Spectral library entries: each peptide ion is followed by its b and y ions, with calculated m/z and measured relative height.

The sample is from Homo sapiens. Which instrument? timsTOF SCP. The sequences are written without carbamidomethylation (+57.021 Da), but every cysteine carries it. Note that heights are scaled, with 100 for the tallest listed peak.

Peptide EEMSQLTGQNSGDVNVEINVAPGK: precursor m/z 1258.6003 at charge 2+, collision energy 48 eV
301.187 / 100 [y3]
372.224 / 54 [y4]
471.293 / 67 [y5]
477.165 / 27 [b4]
585.336 / 42 [y6]
605.224 / 45 [b5]
698.420 / 86 [y7]
718.308 / 25 [b6]
819.355 / 42 [b7]
827.462 / 38 [y8]
926.531 / 27 [y9]
1004.435 / 38 [b9]
1040.573 / 5 [y10]
1205.510 / 38 [b11]
1398.722 / 31 [y14]
1476.627 / 27 [b14]
1640.824 / 5 [y16]

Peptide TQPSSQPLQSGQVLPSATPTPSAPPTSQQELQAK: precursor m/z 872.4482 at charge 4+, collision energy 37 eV
346.208 / 35 [y3]
414.198 / 68 [b4]
501.230 / 45 [b5]
588.335 / 29 [y5]
613.822 / 100 [y11++]
629.289 / 46 [b6]
716.394 / 23 [y6]
741.383 / 48 [y14++]
839.426 / 11 [b8]
840.434 / 64 [y16++]
890.957 / 36 [y17++]
1018.518 / 33 [y20++]
1075.060 / 58 [y21++]
1129.585 / 21 [y10]
1226.638 / 10 [y11]
1338.665 / 27 [b13]
1451.749 / 31 [b14]

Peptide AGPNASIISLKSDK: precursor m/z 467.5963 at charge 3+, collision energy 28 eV
339.195 / 30 [y6++]
340.162 / 31 [b4]
349.172 / 42 [y3]
395.737 / 53 [y7++]
411.199 / 19 [b5]
452.279 / 36 [y8++]
477.267 / 25 [y4]
495.795 / 41 [y9++]
498.231 / 36 [b6]
531.314 / 39 [y10++]
588.335 / 17 [y11++]
590.351 / 30 [y5]
636.862 / 41 [y12++]
665.372 / 36 [y13++]
677.383 / 100 [y6]
790.467 / 66 [y7]
903.551 / 18 [y8]
990.583 / 19 [y9]
1061.620 / 41 [y10]
1175.663 / 7 [y11]

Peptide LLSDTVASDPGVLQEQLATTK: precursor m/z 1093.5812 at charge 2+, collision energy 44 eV
248.160 / 41 [y2]
314.207 / 35 [b3]
349.208 / 22 [y3]
420.245 / 32 [y4]
429.234 / 46 [b4]
530.282 / 28 [b5]
533.329 / 19 [y5]
629.350 / 36 [b6]
661.388 / 26 [y6]
700.388 / 45 [b7]
787.420 / 35 [b8]
790.430 / 27 [y7]
902.447 / 100 [b9]
918.489 / 10 [y8]
1031.573 / 40 [y9]
1130.642 / 14 [y10]
1155.589 / 11 [b12]
1284.716 / 22 [y12]
1399.743 / 24 [y13]
1486.775 / 24 [y14]

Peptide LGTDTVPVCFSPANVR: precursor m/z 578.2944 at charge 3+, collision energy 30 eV
475.729 / 41 [y8++]
488.235 / 25 [b5]
587.304 / 11 [b6]
684.356 / 100 [b7]
783.425 / 41 [b8]
950.451 / 33 [y8]
1049.520 / 15 [y9]

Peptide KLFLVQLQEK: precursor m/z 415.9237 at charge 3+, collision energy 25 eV
389.255 / 61 [b3]
404.214 / 100 [y3]
502.339 / 77 [b4]
517.298 / 54 [y4]
559.334 / 47 [y9++]
601.407 / 52 [b5]
645.357 / 58 [y5]
729.466 / 46 [b6]

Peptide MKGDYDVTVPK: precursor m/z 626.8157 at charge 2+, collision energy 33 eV
244.166 / 100 [y2]
317.164 / 12 [b3]
432.191 / 49 [b4]
444.282 / 34 [y4]
543.350 / 58 [y5]
595.254 / 33 [b5]
658.377 / 33 [y6]
710.281 / 10 [b6]
809.350 / 28 [b7]
821.440 / 25 [y7]
910.398 / 27 [b8]
936.467 / 38 [y8]
993.489 / 31 [y9]
1009.466 / 36 [b9]
1121.584 / 23 [y10]

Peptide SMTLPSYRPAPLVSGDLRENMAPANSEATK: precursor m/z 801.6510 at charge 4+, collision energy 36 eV
320.127 / 100 [b3]
433.212 / 53 [b4]
448.240 / 61 [y4]
530.264 / 97 [b5]
720.352 / 61 [y7]
817.405 / 89 [y8]

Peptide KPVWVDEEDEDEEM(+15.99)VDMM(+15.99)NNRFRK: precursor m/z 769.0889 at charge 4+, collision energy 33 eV
325.223 / 91 [b3]
492.245 / 79 [b8++]
511.303 / 69 [b4]
549.759 / 71 [b9++]
610.371 / 58 [b5]
614.290 / 100 [y9++]
663.824 / 69 [y10++]
725.398 / 69 [b6]
737.342 / 80 [y11++]
800.836 / 68 [b13++]
801.863 / 86 [y12++]
866.384 / 44 [y13++]
923.888 / 79 [b15++]
923.898 / 95 [y14++]
983.483 / 36 [b8]
1045.932 / 48 [y16++]
1112.545 / 8 [y8]

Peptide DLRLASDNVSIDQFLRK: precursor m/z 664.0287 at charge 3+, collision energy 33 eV
443.225 / 100 [b8++]
503.788 / 75 [y8++]
569.341 / 32 [b5]
610.343 / 97 [y10++]
771.400 / 57 [b7]
803.433 / 92 [y14++]
806.452 / 64 [y6]
885.442 / 77 [b8]
919.536 / 16 [y7]
1006.568 / 44 [y8]